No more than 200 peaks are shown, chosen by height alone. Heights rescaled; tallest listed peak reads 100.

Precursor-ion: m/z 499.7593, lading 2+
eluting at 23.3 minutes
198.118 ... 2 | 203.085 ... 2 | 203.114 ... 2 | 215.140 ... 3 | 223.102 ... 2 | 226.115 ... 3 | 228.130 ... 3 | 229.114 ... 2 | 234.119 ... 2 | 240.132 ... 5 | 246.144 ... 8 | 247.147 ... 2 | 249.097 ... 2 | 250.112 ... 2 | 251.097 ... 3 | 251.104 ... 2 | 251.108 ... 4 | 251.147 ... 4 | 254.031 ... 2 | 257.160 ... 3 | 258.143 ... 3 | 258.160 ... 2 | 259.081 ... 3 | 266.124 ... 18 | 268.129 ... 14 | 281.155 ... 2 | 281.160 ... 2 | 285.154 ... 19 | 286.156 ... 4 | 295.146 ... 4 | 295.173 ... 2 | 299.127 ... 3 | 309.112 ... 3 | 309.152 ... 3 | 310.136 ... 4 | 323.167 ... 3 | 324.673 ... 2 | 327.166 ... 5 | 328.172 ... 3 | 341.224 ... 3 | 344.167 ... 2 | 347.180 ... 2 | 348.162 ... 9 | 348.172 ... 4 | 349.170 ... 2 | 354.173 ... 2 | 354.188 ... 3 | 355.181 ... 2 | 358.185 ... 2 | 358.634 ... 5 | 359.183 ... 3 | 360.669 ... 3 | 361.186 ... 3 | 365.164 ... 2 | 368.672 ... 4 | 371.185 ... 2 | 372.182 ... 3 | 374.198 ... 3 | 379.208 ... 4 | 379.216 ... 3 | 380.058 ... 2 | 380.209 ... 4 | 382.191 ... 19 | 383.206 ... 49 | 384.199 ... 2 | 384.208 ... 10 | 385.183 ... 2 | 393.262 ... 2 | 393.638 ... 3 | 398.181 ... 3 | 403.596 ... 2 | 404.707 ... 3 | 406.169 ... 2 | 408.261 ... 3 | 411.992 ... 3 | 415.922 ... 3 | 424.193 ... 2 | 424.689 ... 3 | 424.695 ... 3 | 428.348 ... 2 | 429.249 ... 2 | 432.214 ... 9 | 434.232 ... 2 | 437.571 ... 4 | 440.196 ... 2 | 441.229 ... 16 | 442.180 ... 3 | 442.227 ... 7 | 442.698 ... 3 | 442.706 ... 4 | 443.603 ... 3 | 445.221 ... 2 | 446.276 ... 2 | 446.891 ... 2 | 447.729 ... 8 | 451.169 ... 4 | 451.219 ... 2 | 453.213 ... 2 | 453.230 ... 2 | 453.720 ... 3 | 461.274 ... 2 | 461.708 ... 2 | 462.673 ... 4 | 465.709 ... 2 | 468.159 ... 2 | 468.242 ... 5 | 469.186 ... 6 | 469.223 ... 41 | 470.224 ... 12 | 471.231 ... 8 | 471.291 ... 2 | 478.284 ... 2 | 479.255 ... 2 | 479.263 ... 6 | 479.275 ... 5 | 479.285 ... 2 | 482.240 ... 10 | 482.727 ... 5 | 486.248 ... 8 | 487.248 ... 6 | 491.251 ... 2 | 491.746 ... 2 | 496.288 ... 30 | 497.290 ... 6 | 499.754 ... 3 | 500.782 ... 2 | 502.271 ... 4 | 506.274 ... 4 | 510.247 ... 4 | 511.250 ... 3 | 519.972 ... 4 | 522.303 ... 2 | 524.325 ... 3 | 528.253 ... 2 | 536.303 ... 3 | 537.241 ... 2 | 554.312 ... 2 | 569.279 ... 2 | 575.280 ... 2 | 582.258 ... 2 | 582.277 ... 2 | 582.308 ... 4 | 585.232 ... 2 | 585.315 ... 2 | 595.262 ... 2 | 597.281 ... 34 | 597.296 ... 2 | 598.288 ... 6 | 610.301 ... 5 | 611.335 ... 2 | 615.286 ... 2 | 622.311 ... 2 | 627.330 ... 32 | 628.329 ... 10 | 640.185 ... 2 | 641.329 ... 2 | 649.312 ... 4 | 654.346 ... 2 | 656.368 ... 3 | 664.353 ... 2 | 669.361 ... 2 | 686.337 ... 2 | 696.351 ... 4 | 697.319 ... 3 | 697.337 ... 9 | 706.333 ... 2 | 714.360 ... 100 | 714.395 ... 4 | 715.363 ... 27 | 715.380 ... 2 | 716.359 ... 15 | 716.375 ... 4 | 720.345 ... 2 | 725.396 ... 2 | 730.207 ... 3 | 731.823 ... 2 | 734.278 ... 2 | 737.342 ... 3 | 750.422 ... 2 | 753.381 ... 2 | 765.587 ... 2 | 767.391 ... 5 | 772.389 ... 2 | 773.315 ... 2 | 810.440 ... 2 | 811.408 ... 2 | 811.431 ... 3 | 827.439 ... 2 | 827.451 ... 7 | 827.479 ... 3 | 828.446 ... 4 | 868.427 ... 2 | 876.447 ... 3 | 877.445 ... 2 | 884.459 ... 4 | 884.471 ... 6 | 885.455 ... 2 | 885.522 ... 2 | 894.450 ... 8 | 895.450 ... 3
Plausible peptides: {"NGLSMIHQV": "almost certain, 99%"}
Modifications: none | Elemental formula: C42H71N13O13S | Precursor mass error: +2.5 ppm | Intensity explained: 50% | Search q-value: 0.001 | From protein: Lysosomal-trafficking regulator (Lyst, P97412) | Location: 1850-1858 | Species: Mus musculus | Order not fixed by the main ion series: Q8-V9
Interpreted peaks: y2-NH3 229.114; y4-NH3^2 240.132; y2 246.144; y2 iso1 247.147; a3 257.160; internal GLS 258.143; internal HQ 266.124; b3-NH3 268.129; b3 285.154; b3 iso1 286.156; y6-NH3^2 349.170; b4-H2O 354.173; b7-NH3^2 368.672; b4 372.182; internal IHQ 379.208; internal MIH 382.191; y3 383.206; y3 iso1 384.208; b8-H2O^2 432.214; y8-NH3^2 434.232; internal SMIH 469.223; internal SMIH iso1 470.224; internal SMIH iso2 471.231; y4-NH3 479.263; prec-NH3^2 491.251; y4 496.288; y4 iso1 497.290; internal MIHQ 510.247; internal MIHQ iso1 511.250; y5-NH3 610.301; y5 627.330; y5 iso1 628.329; y6-H2O 696.351; y6-NH3 697.337; y6 714.360; y6 iso1 715.363; y6 iso2 716.359; b7 753.381; y7 827.451; y8 884.471

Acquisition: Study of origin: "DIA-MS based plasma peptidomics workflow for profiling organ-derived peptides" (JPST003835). Derived from Mus musculus. Endogenous peptide extraction from mouse plasma (6 µL equivalent) and organs (400 µg equivalent); timsTOF HT LC-MS with DDA and DIA acquisition; some liver DDA runs compare precursor charge ranges 1-5 and 2-5. Recorded for this sample: material: plasma; extract: endogenous peptide extract. Which protease was used? None; the peptides were measured undigested. Note that the instrument was timsTOF HT.